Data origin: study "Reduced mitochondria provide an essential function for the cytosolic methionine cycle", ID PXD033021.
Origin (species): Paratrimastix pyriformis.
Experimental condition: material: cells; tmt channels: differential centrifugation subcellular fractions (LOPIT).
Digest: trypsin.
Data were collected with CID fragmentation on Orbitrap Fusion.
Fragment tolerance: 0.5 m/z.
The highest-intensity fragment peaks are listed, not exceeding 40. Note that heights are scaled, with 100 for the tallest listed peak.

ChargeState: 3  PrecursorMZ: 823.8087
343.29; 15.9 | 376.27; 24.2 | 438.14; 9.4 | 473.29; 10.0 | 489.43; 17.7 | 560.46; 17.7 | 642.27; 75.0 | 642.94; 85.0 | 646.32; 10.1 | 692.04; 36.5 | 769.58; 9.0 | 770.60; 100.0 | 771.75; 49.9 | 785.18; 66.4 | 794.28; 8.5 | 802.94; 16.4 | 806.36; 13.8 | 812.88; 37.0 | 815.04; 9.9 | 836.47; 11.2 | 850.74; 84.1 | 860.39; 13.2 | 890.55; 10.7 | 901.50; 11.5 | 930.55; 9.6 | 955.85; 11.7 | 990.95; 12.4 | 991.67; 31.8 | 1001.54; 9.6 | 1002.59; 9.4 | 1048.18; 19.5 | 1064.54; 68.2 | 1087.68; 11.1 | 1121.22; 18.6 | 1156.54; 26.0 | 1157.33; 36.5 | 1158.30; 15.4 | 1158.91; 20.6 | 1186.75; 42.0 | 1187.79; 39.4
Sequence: (+229.16)-IFAERPPQDVWMPIALK(+229.16)
How sure: 99%
Not ruled out: none close
Elemental formula: C111[13C]8H187N25[15N]2O27S
Precursor mass error: +0.9 ppm
Explained intensity: 64%
Bond coverage: 9 of 16
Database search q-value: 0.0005
From protein: Uncharacterized protein (PAPYR_829, A0ABQ8UW42)
Location: 226-242
Order not shown by the fragments: F2-R5, P6-D9, P13-I14
Fragment assignments:
343.29; 15.9 = b1 | 376.27; 24.2 = y1 | 438.14; 9.4 = unknown | 473.29; 10.0 = unknown | 489.43; 17.7 = y2 | 560.46; 17.7 = y3 | 642.27; 75.0 = b9^2+ | 642.94; 85.0 = unknown | 646.32; 10.1 = unknown | 692.04; 36.5 = b10^2+ | 769.58; 9.0 = unknown | 770.60; 100.0 = y5 | 771.75; 49.9 = y5 isotope | 785.18; 66.4 = b11^2+ | 794.28; 8.5 = unknown | 802.94; 16.4 = unknown | 806.36; 13.8 = unknown | 812.88; 37.0 = y12^2+ | 815.04; 9.9 = unknown | 836.47; 11.2 = unknown | 850.74; 84.1 = b12^2+ | 860.39; 13.2 = unknown | 890.55; 10.7 = unknown | 901.50; 11.5 = y6 | 930.55; 9.6 = unknown | 955.85; 11.7 = b14^2+ | 990.95; 12.4 = b15^2+ or y15^2+ | 991.67; 31.8 = unknown | 1001.54; 9.6 = unknown | 1002.59; 9.4 = unknown | 1048.18; 19.5 = unknown | 1064.54; 68.2 = y16^2+ | 1087.68; 11.1 = y7 | 1121.22; 18.6 = unknown | 1156.54; 26.0 = unknown | 1157.33; 36.5 = unknown | 1158.30; 15.4 = unknown | 1158.91; 20.6 = unknown | 1186.75; 42.0 = y8 | 1187.79; 39.4 = y8 isotope